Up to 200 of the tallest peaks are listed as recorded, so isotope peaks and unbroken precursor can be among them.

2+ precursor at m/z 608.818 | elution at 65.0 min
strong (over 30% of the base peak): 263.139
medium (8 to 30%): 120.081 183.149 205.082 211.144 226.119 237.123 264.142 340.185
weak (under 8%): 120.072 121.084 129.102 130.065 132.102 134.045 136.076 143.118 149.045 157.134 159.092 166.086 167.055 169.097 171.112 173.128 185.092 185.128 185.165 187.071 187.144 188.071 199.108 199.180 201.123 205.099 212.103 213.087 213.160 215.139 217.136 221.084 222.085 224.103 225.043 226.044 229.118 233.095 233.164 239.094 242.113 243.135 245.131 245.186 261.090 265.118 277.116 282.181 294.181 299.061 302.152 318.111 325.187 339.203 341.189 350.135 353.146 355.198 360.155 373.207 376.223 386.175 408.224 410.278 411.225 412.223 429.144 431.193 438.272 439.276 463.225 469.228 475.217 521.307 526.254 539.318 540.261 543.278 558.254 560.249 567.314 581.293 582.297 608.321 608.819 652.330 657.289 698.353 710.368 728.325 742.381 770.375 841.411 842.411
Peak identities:
  120.081 immonium F
  121.084 immonium F iso1
  157.134 a2
  166.086 y1
  185.128 b2
  263.139 y2
  264.142 y2 iso1
  282.181 b3
  302.152 GML internal
  318.111 EGM internal
  340.185 PLE internal
  341.189 PLE internal iso1
  376.223 y3
  411.225 APLE internal
  431.193 EGML internal
  469.228 PLEE internal
  526.254 PLEEG internal
  608.819 precursor++
  657.289 PLEEGM internal
  710.368 b7
  841.411 b8
  842.411 b8 iso1
Candidates:
1. IAPLEEGMLPF, probability 0.99
Modified residues: none | Molecular formula: C57H89N11O16S | Theoretical neutral mass: 1215.6209 Da | Explained intensity: 44% | Bond coverage: 6 of 10 | Protein's organism: Mus musculus | Peptide ends: one end was not made by the enzyme

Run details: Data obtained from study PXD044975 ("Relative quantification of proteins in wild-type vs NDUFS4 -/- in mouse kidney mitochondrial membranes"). Sample from Mus musculus. Sample conditions: material: kidney mitochondrial membranes; genotype: Ndufs4 knockout (-/-); health: Leigh syndrome model; time: age 4-5 weeks. The digestion used trypsin. Measured on Q Exactive HF (HCD).